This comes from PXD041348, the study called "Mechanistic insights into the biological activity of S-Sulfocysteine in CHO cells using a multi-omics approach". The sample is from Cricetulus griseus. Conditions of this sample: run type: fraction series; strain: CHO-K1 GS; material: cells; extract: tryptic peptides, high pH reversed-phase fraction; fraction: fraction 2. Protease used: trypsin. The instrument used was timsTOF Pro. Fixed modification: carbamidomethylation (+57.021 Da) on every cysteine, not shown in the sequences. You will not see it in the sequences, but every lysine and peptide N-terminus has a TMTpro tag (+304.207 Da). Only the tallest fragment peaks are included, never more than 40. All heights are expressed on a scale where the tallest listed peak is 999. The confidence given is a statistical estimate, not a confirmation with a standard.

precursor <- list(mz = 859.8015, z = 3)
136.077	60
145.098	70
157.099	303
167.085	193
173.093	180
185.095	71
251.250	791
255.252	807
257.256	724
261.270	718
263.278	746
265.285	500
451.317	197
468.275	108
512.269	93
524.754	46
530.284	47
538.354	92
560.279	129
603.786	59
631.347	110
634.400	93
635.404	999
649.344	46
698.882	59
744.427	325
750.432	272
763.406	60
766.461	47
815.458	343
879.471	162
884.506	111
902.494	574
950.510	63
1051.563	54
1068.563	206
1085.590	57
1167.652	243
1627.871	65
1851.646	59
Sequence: YYIASPSVLDITAEDPSK
How sure: confident, 99%
Modifications: only the fixed ones; Calculated mass: 2576.3871 Da; Error: -1.7 ppm; Share of listed intensity explained: 40%; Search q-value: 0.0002; Measured neutral mass: 2576.383 Da; Order not fixed by the main ion series: P6-I11
Ion assignments: 635.404 [y3], 902.494 [b5], 815.458 [b4], 744.427 [b3], 750.432 [y4], 1167.652 [b8-H2O], 1068.563 [b7-H2O], 451.317 [y1], 879.471 [y5], 631.347 [b2], 468.275 [b1], 512.269 [internal PSVLD], 538.354 [y2], 1627.871 [b12], 950.510 [y6], 136.077 [immonium Y], 1051.563 [y7]